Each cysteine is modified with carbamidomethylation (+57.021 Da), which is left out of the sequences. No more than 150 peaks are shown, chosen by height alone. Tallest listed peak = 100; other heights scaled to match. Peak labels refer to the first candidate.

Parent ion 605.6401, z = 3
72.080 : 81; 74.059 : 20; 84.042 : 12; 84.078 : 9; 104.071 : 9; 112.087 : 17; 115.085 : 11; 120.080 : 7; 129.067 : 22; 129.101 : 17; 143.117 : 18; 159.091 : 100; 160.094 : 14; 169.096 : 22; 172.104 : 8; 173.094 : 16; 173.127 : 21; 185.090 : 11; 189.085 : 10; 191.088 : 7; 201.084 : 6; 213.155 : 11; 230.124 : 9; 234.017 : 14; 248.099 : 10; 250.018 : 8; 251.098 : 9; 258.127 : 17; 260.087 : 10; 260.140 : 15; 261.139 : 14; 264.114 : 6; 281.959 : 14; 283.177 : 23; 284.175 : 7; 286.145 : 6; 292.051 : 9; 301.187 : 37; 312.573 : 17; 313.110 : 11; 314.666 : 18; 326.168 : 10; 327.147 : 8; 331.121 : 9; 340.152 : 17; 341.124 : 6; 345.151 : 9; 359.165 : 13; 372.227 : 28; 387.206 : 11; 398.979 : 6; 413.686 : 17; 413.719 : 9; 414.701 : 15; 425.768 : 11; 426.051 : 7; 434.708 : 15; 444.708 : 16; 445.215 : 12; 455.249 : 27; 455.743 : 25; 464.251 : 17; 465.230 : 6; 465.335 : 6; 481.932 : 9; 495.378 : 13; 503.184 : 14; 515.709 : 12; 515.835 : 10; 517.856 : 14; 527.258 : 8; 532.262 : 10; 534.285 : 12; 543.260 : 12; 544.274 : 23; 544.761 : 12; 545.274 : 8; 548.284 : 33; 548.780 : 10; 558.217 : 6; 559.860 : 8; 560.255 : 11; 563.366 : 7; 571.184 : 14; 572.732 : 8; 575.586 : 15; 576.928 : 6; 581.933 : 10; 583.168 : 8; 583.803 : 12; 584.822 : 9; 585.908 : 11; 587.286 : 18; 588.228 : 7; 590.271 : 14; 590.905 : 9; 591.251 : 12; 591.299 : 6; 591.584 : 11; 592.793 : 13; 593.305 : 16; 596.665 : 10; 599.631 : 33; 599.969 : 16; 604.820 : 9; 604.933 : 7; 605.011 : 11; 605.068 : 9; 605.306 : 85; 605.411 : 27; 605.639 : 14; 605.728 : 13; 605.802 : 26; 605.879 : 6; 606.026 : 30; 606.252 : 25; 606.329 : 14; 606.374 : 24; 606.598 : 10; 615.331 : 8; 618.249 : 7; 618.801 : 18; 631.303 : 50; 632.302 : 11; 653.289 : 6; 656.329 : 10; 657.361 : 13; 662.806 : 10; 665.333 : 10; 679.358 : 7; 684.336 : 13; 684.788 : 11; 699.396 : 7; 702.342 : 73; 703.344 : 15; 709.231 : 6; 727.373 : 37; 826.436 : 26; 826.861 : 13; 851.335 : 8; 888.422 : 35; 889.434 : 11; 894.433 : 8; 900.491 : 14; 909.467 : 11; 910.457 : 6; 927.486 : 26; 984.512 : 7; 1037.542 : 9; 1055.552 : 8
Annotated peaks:
72.08: immonium V
74.06: y1++
112.09: immonium R-NH3
129.10: y1-H2O
159.09: immonium W
160.09: immonium W M+1
169.10: internal AP
185.09: internal PS
189.09: a2
260.09: internal SGD
283.18: y3-H2O
301.19: y3
372.23: y4
413.72: b8++
444.71: y9++
455.25: b9-H2O++
455.74: b9-NH3++
464.25: b9++
544.27: y6
544.76: y11++
545.27: y6 M+1
548.28: b10-H2O++
548.78: b10-H2O++ M+1
583.80: b11-H2O++
599.63: precursor-H2O+++
599.97: precursor-H2O+++ M+1
605.64: precursor+++
631.30: y7
632.30: y7 M+1
656.33: b6
684.34: y8-H2O
702.34: y8
703.34: y8 M+1
727.37: b7
826.44: b8
888.42: y9
909.47: b9-H2O
910.46: b9-NH3
927.49: b9
Possible peptides: {"SERPSVAVTWASGDAPGK": 0.99}
Modified residues: none
Formula: C78H123N23O27
Calculated mass: 1813.8959 Da
Intensity explained: 42%
Bonds covered: 10 of 17

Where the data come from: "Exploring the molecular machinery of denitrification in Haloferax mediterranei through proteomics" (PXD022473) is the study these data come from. Source organism: Haloferax mediterranei ATCC 33500. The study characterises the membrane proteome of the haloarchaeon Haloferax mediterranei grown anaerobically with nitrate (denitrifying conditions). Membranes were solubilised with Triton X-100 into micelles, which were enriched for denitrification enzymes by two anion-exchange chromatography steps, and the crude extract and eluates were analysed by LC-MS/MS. Sample conditions: strain: R-4 (ATCC 33500); material: membrane fraction (detergent micelles); genotype: wild type; treatment: anaerobic with 50 mM nitrate (denitrifying); time: 6 days anaerobic incubation; medium: 20% salt water with 0.5% yeast extract; extract: Triton X-100 solubilised membrane proteins; method: reversed-phase peptide LC, positive ESI QTOF, Auto MS/MS. Digest: trypsin. Fragmentation type: CID.